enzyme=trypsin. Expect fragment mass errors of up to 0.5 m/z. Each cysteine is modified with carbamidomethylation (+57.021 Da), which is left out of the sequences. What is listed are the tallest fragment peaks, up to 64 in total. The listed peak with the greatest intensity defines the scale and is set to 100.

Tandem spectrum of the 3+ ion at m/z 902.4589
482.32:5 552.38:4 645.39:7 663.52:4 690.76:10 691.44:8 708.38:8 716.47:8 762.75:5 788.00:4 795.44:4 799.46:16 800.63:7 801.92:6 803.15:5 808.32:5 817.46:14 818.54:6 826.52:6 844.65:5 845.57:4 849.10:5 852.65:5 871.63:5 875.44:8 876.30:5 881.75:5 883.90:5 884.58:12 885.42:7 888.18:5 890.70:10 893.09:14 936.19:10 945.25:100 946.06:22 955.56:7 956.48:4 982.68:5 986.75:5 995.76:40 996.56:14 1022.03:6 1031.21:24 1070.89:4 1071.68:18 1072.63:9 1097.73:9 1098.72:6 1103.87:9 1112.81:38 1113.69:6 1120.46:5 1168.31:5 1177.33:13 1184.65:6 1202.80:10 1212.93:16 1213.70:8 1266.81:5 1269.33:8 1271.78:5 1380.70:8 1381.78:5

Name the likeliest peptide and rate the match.
APLAEYATPPSNLPVSDGVYSSVKDK
Confidence: 0.99
Other possibilities: none found

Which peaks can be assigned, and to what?
826.52	y7
982.68	y9
1097.73	y10
1184.65	y11
1380.70	y13
690.76	y13++
945.25	y18++
995.76	y19++
1031.21	y20++
1112.81	y21++
1177.33	y22++
1212.93	y23++
1269.33	y24++
482.32	b5
716.47	b7
817.46	b8
936.19	y18-H2O++
1103.87	y21-H2O++
799.46	b8-H2O
800.63	b8-H2O iso1
818.54	b8 iso1
1381.78	y13 iso1

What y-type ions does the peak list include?
y7, y9, y10, y11, y13, y18, y19, y20, y21, y22, y23 and y24.

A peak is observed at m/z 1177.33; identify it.
You are looking at y22++ at m/z 1177.33, which corresponds to the last 22 residues (EYATPPSNLPVSDGVYSSVKDK), charge 2+.